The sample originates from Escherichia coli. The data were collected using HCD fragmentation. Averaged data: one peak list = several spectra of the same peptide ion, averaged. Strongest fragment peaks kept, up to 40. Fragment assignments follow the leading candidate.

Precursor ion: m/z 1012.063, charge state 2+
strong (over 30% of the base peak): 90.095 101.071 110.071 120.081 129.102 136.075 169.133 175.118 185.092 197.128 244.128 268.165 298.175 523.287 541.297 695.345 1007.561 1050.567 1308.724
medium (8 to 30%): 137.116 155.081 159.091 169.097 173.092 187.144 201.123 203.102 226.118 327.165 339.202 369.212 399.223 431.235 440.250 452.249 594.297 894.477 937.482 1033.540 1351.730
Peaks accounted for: y_1 = 175.118, y_5 = 431.235, y_6 = 594.297, y_7 = 695.345, y_9 = 894.477, y_10 = 1007.561, y_13 = 1351.730, b_2 = 203.102, b_2-H2O = 185.092, b_3-H2O = 298.175, b_4-H2O = 399.223, b_6-H2O = 541.297, int TAA-H2O = 226.118, int TAA = 244.128, Y immonium = 136.075
Rank 1: TTLTAAIT[+43.0058]TVLAKTYGGAAR (prob. 0.90)
Modified residues: carbamylation on T8
Formula: C88H151N25O29
Calculated monoisotopic mass: 2022.1110 Da
Matched intensity: 40%
Bond coverage: 8 of 19
Order not fixed by the main ion series: L3-I7, T8-V10, A12-K13, G16-A19